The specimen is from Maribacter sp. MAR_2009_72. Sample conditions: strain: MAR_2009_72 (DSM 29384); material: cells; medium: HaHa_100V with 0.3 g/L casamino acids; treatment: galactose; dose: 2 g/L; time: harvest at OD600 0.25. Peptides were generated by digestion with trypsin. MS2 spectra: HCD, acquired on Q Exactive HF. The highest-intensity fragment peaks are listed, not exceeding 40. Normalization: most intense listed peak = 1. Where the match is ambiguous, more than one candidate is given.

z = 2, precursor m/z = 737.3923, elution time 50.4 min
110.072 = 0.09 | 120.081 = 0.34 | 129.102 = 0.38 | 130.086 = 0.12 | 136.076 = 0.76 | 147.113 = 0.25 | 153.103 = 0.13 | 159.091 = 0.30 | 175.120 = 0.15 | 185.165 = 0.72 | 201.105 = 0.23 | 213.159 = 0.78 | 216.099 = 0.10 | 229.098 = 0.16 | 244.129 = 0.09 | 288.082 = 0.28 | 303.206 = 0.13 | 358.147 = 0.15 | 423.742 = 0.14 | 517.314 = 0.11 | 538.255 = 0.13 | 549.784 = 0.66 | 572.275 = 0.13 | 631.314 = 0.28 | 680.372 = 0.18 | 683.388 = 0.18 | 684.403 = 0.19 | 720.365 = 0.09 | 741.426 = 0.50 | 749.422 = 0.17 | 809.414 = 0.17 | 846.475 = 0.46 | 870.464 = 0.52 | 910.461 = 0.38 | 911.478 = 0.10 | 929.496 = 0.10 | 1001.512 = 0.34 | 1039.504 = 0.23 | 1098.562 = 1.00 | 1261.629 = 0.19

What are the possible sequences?
VIYPMEGPNGLGVK
Assignment confidence: very high, 99%

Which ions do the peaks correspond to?
129.102 is y1-H2O, 130.086 is y1-NH3, 136.076 is immonium Y, 147.113 is y1, 185.165 is a2, 201.105 is int PM-CO, 213.159 is b2, 229.098 is int PM, 303.206 is y3, 549.784 is y11++, 631.314 is y12++, 684.403 is y7, 741.426 is y8, 870.464 is y9, 1001.512 is y10, 1098.562 is y11, 1261.629 is y12

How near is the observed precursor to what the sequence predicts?
The calculated value is m/z 737.3921, and the resulting error is +0.2 ppm.

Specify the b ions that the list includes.
b2.